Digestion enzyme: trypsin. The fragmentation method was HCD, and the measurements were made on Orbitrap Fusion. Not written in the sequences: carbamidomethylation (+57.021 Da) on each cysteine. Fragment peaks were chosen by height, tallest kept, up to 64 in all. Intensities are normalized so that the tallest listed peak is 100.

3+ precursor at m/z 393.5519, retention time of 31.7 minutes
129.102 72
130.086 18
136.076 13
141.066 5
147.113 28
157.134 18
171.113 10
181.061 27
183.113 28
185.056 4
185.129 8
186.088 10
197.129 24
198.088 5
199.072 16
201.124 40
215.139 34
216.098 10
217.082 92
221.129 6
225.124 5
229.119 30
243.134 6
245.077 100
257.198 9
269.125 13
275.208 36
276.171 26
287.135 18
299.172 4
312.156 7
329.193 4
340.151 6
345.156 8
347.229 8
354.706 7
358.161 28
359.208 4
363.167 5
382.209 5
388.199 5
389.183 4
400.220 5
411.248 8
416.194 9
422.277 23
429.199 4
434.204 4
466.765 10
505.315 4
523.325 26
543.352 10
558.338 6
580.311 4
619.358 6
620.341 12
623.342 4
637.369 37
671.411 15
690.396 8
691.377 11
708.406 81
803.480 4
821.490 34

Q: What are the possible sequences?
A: LDELANTFKK
P(correct): 0.99
Also possible: none

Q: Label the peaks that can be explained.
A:
  245.08 DE internal
  217.08 DE-CO internal
  708.41 y6
  129.10 y1-H2O
  201.12 a2
  637.37 y5
  275.21 y2
  215.14 EL-CO internal
  821.49 y7
  229.12 b2
  147.11 y1
  358.16 b3
  523.33 y4
  276.17 FK internal
  422.28 y3
  130.09 y1-NH3
  287.14 ANT internal
  157.13 LA-CO internal
  269.13 ANT-H2O internal
  620.34 y5-NH3
  691.38 y6-NH3
  466.77 y8-H2O^2
  216.10 NT internal
  186.09 AN internal
  257.20 y2-H2O
  690.40 y6-H2O
  185.13 LA internal
  411.25 y7^2
  345.16 NTF-H2O internal
  354.71 y6^2
  619.36 y5-H2O
  243.13 EL internal
  340.15 b3-H2O
  225.12 EL-H2O internal
  363.17 NTF internal
  198.09 NT-H2O internal
  400.22 LANT internal
  434.20 ANTF internal
  429.20 DELA internal
  505.32 y4-H2O
  803.48 y7-H2O
  299.17 LAN internal